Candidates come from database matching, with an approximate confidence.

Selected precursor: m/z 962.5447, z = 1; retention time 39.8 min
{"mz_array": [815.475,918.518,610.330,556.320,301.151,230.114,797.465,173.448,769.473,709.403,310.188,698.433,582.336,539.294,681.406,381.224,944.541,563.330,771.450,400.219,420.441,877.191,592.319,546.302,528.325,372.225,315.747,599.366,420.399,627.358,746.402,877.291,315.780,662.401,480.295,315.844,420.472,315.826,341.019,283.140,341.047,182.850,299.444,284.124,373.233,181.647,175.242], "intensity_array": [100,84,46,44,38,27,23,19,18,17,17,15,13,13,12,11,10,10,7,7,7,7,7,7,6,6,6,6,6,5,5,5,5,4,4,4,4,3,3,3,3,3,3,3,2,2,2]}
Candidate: TQAVRAVAF
How sure: firm
Close rivals: none
Theoretical neutral mass: 961.5345 Da | Precursor mass error: +3.0 ppm | Matched intensity: 44% | Bond coverage: 6 of 8 | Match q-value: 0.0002 | Source protein: WD repeat-containing protein 47 (WDR47, O94967) | Location: 606-614 | Taxon: Homo sapiens
Ions assigned:
y5: 563.330
y6: 662.401
b2: 230.114
b3: 301.151
b4: 400.219
b5: 556.320
b6: 627.358
b8: 797.465
y5-NH3: 546.302
b5-NH3: 539.294
b6-NH3: 610.330
b7-NH3: 709.403
a4: 372.225
a5: 528.325
a6: 599.366
a8: 769.473
precursor-H2O: 944.541

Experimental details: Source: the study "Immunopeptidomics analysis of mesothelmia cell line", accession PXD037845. The sample comes from Homo sapiens. These are peptides measured without any protease digest. Instrument of acquisition: Orbitrap Fusion.